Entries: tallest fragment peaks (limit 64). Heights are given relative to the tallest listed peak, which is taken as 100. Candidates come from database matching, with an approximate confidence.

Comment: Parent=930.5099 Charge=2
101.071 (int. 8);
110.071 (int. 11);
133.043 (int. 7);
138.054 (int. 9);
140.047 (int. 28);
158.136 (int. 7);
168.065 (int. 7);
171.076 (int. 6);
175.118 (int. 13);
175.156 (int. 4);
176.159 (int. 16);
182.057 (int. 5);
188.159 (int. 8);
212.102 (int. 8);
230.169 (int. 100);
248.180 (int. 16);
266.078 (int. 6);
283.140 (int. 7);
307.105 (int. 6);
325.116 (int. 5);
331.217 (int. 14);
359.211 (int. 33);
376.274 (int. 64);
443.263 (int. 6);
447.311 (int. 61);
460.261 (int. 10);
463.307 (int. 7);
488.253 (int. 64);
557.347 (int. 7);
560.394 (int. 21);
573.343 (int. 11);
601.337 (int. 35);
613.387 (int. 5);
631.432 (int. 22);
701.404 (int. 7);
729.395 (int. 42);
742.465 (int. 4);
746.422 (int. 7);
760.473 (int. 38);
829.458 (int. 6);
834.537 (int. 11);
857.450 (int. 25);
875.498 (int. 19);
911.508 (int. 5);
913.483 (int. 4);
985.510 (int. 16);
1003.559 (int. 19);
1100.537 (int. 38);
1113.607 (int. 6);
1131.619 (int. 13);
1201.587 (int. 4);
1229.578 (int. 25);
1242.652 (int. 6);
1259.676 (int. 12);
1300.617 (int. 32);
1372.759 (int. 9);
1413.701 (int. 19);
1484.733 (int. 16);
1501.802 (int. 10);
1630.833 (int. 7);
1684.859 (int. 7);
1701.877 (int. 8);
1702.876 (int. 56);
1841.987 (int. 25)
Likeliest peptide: [+229.1629]-EELQQQDEAIAK[+229.1629] 99%
Modified residues: a TMT 6/10/11-plex tag on the N-terminus and a TMT 6/10/11-plex tag on K12 | Theoretical neutral mass: 1859.0042 Da | Precursor mass error: +0.6 ppm | Cleavages seen: 11 of 11 | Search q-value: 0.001 | Source protein: Myosin motor domain-containing protein (NEMVEDRAFT_v1g60683, A7RUF8) | Protein positions: 262-273 | Species: Nematostella vectensis | Precursor neutral mass: 1859.005 Da | Order not fixed by the main ion series: none
Ion assignments: 101.071 (Imm-Q), 230.169 (tag ion), 331.217 (a1+), 359.211 (b1+), 376.274 (y1+), 447.311 (y2+), 460.261 (a2+), 488.253 (b2+), 560.394 (y3+), 573.343 (a3+), 601.337 (b3+), 631.432 (y4+), 701.404 (a4+), 729.395 (b4+), 742.465 (y5-H2O+), 760.473 (y5+), 829.458 (a5+), 857.450 (b5+), 875.498 (y6+), 985.510 (b6+), 1003.559 (y7+), 1100.537 (b7+), 1113.607 (y8-H2O+), 1131.619 (y8+), 1201.587 (a8+), 1229.578 (b8+), 1242.652 (y9-NH3+), 1259.676 (y9+), 1300.617 (b9+), 1372.759 (y10+), 1413.701 (b10+), 1484.733 (b11+), 1501.802 (y11+)

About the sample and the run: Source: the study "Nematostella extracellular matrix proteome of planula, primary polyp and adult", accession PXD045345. The sample was taken from Nematostella vectensis. Sample conditions: material: decellularized mesoglea (extracellular matrix). Peptides were produced with trypsin as the protease. Data were collected on Q Exactive.